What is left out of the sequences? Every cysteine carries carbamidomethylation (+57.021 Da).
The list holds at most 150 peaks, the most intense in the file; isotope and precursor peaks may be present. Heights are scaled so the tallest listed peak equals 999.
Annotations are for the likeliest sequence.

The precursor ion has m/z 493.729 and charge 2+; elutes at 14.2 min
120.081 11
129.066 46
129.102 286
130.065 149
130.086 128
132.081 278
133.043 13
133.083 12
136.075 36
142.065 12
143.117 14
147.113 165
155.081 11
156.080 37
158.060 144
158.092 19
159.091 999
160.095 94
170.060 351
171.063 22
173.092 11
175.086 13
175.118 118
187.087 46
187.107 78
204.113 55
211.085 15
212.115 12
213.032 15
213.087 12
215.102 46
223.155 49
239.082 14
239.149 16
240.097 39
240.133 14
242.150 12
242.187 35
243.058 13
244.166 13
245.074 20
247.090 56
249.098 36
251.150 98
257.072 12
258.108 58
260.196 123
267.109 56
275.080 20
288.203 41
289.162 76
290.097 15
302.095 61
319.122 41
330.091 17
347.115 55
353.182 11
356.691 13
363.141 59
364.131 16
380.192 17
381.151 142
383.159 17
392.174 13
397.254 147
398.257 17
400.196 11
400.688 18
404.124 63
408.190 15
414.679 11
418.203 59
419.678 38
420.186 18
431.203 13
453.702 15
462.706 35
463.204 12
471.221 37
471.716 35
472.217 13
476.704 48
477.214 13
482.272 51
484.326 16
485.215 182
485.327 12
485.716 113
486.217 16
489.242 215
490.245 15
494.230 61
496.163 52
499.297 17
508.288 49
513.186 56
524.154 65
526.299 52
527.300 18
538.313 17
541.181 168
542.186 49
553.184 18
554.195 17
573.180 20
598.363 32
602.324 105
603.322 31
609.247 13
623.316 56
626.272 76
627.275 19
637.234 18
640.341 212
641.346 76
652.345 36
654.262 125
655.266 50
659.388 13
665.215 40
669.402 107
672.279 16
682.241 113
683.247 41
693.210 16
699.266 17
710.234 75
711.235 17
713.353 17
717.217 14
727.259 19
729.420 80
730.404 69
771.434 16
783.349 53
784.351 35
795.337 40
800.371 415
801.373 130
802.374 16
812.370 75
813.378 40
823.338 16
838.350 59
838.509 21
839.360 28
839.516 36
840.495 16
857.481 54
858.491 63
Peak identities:
129.102 y1-H2O
130.086 y1-NH3
133.043 immonium C(cam)
147.113 y1
159.091 immonium W
160.095 immonium W 13C
242.187 y2-H2O
260.196 y2
319.122 a2
347.115 b2
363.141 internal-NEH-H2O
364.131 b5++
380.192 internal-EHL
381.151 internal-NEH
392.174 y6-NH3++
397.254 y3
398.257 y3 13C
400.688 y6++
404.124 internal-CNE
485.215 p-NH3++
485.716 p-NH3++ 13C
486.217 p-NH3++ 13C2
494.230 internal-NEHL
508.288 y4-H2O
526.299 y4
527.300 y4 13C
541.181 internal-CNEH
542.186 internal-CNEH 13C
573.180 b4-NH3
623.316 y5-NH3
640.341 y5
641.346 y5 13C
699.266 a5
710.234 b5-NH3
711.235 b5-NH3 13C
727.259 b5
783.349 y6-NH3
784.351 y6-NH3 13C
800.371 y6
801.373 y6 13C
802.374 y6 13C2
Match: WCNEHLK
Confidence: confident
PTMs: only the fixed ones | Calculated monoisotopic mass: 985.4440 Da | Intensity explained: 47% | Bond coverage: 6 of 6

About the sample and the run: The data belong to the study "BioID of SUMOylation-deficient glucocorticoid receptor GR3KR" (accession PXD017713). Sample species: Homo sapiens. The sample: strain: Flp-In 293 T-REx; material: cells; genotype: BirA*-GR3KR SUMOylation-deficient glucocorticoid receptor (K277,293,703R), tetracycline-inducible; treatment: vehicle (ethanol); time: 6 h; extract: Strep-Tactin biotin pull-down. The protein sample was treated with trypsin for digestion. Instrument used: LTQ Orbitrap Elite. Fragmentation used: HCD.